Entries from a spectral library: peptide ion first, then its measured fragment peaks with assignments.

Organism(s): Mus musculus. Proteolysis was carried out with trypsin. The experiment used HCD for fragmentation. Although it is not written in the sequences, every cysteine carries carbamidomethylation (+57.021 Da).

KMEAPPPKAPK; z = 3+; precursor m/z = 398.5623
104.053; 9 imm(M)
110.072; 17
115.087; 9
120.081; 36
129.102; 100 y1-H2O
130.087; 10 y1-NH3
135.122; 31
136.076; 20
141.102; 9 internal AP-CO
143.118; 20
147.113; 22 y1
155.118; 10
169.097; 12 internal AP
175.119; 11
181.133; 12
215.121; 7
226.155; 42 y2-H2O
228.134; 8
233.096; 11 internal ME-CO
244.165; 56 y2
261.090; 25 internal ME
263.139; 9
297.192; 33 y3-H2O
305.569; 20
315.203; 31 y3
319.206; 10 y6²⁺
332.127; 13 internal MEA
367.731; 36 y7²⁺
392.885; 8 parent-NH3³⁺
394.244; 11 internal PPKA
443.195; 41 b4-NH3
443.297; 9 y4
460.222; 99 b4
540.248; 8 b5-NH3
540.350; 75 y5
557.274; 30 b5
633.341; 8
637.403; 53 y6
734.455; 20 y7
805.492; 8 y8
P(correct): 99%

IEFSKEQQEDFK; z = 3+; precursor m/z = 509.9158
101.071; 11 imm(Q)
102.055; 24 imm(E)
110.072; 18
120.081; 61 imm(F)
129.102; 100 y1-H2O
130.086; 21 y1-NH3
133.043; 10
135.122; 20
136.076; 53
147.113; 36 y1
175.119; 16
197.128; 9
207.113; 10
214.403; 8
215.139; 76 a2
216.133; 20 internal SK
231.112; 9
235.144; 9
243.134; 36 b2
249.123; 19
276.170; 8 y2-H2O
294.181; 78 y2
305.564; 11
417.245; 10
488.282; 30
492.243; 10 internal EFSK
526.256; 16 y8²⁺
538.250; 9 y4
569.771; 24 y9²⁺
617.324; 22
643.305; 24 y10²⁺
662.326; 21
688.360; 8
698.819; 9 y11-H2O²⁺
707.827; 8 y11²⁺
745.382; 14
777.342; 12 y6-NH3
842.376; 9
923.410; 27 y7
1051.505; 9 y8
P(correct): 99%

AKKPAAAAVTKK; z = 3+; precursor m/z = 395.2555
110.071; 14
115.087; 9
129.102; 100 y1-H2O
130.086; 9 y1-NH3
135.122; 17
143.118; 7
147.112; 15 y1
153.132; 6
175.119; 15
200.139; 6 b2
213.420; 6
213.433; 7
230.149; 18
234.668; 7
240.133; 6 internal PAA
245.931; 23
270.186; 12
273.683; 6 y5²⁺
275.207; 7 y2
296.944; 4
305.564; 17
305.704; 7
312.176; 6
314.954; 9
316.942; 15
331.849; 4
341.223; 8
376.254; 16 y3
383.213; 10
387.147; 8
428.765; 9 y9²⁺
439.266; 6
449.215; 13
475.324; 17 y4
496.323; 10 b5
546.360; 18 y5
567.360; 10 b6
617.398; 8 y6
638.396; 7 b7
856.524; 5 y9
P(correct): 99%

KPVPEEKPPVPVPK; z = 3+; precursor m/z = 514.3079
110.072; 44
120.081; 19
129.102; 100 y1-H2O
135.122; 69
136.076; 20
136.106; 16
143.118; 16
147.113; 19 y1
153.133; 53
169.133; 33
171.113; 23
175.119; 21
197.128; 21
226.155; 30 b2
231.113; 32
240.134; 18
244.165; 91 y2
248.206; 16
249.123; 23
266.217; 82
300.155; 19
307.212; 21 b3-H2O
325.223; 24 b3
344.196; 24
367.234; 42 y7²⁺
367.264; 18
398.719; 44
404.260; 39
440.287; 21 y4
484.240; 18 internal PEEK
490.302; 19 internal PPVPV
496.322; 46
551.318; 21 b5
608.851; 21 y11²⁺
629.372; 21
636.408; 17 y6
659.373; 26
680.361; 19 b6
733.460; 35 y7
796.429; 16
P(correct): 99%

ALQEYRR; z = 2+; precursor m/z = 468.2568
101.071; 31 imm(Q)
112.087; 16 imm(R-NH3)
120.081; 16
135.122; 7
136.076; 15 imm(Y)
157.134; 100 a2
175.119; 68 y1
185.128; 23 b2
188.103; 12
197.103; 16
214.130; 16
242.150; 7 internal LQ
247.645; 18
256.165; 15
258.109; 6 internal QE
305.573; 6
313.187; 9 b3
358.677; 16
359.170; 6
367.682; 10 y5-NH3²⁺
376.196; 27 y5²⁺
384.199; 15
424.224; 7 b4-H2O
432.738; 29 y6²⁺
450.739; 5
459.250; 6 parent-H2O²⁺
459.744; 9 parent-NH3²⁺
477.257; 16 y3-NH3
494.283; 10 y3
577.272; 6 internal QEYR
595.283; 5
606.299; 27 y4-NH3
623.326; 9 y4
691.352; 7
709.364; 6
717.331; 16
734.357; 46 y5-NH3
751.385; 11 y5
761.393; 12 b6
779.405; 23
P(correct): 95%

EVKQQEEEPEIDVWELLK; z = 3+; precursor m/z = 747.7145
101.071; 16 imm(Q)
102.055; 69 a1
110.072; 16
120.081; 38
129.102; 78 y1-H2O
130.086; 20 y1-NH3
136.076; 34
147.113; 39 y1
159.091; 23 imm(W)
183.113; 34
193.097; 29
197.128; 17
199.108; 49 internal EP-CO
199.180; 61 internal LL-CO
201.123; 54 a2
215.139; 27 internal EI-CO
227.102; 100 internal EP
227.175; 26 internal LL
229.118; 18 b2
241.082; 26 internal EE-H2O
243.134; 33 internal EI
258.109; 16 internal QE
259.092; 24 internal EE
260.197; 21 y2
305.565; 17
316.129; 20 internal WE
340.186; 21 b3-NH3
373.280; 22 y3
455.213; 36 internal PEID
502.324; 18 y4
530.224; 23 internal DVWE
621.342; 48 y10²⁺
643.306; 29
688.403; 37 y5
772.346; 23
787.472; 28 y6
902.497; 61 y7
1015.582; 45 y8
1144.622; 21 y9
1241.678; 39 y10
P(correct): 99%